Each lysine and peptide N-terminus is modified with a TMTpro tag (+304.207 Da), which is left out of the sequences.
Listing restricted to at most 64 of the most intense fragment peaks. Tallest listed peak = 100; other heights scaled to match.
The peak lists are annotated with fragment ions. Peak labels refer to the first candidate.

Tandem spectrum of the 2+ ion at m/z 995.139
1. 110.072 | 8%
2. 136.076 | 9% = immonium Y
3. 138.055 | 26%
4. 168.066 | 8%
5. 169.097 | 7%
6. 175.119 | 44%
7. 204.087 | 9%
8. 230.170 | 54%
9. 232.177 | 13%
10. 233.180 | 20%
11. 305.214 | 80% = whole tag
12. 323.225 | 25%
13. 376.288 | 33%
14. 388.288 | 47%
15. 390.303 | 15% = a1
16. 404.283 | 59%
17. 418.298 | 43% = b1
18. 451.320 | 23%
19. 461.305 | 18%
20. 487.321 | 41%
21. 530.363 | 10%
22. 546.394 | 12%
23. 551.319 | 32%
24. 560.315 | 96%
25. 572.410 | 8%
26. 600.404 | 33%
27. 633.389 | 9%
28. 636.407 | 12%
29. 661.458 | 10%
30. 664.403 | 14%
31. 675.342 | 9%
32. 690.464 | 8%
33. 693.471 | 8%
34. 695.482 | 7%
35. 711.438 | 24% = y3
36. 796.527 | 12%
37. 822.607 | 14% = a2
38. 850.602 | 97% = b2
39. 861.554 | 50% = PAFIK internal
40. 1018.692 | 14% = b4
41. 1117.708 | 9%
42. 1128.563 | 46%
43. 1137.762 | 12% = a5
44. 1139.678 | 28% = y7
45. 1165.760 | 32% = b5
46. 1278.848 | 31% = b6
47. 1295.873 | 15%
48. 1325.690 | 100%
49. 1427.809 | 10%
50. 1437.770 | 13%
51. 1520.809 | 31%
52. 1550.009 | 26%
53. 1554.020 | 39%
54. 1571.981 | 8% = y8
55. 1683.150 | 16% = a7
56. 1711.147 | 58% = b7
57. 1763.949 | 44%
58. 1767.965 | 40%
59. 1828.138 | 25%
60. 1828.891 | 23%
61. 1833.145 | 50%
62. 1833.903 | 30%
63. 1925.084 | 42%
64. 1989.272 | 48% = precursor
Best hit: LKPAFIKPY (prob. 99%)
PTMs: only the fixed ones
Molecular formula: C79[13C]21H160N14[15N]6O20
Monoisotopic mass: 1988.2644 Da
Explained intensity: 31%
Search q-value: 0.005
Taxon: Homo sapiens
Observed mass: 1988.263 Da
Specificity: one end was not made by the enzyme
Order not shown by the fragments: P3-A4, P8-Y9

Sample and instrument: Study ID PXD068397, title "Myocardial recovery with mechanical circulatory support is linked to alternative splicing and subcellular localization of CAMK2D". The sample originates from Homo sapiens. Proteins were cut into peptides with trypsin. The peptides were measured on Q Exactive HF-X. Fragment peaks have been charge-reduced to 1+ wherever their charge could be determined.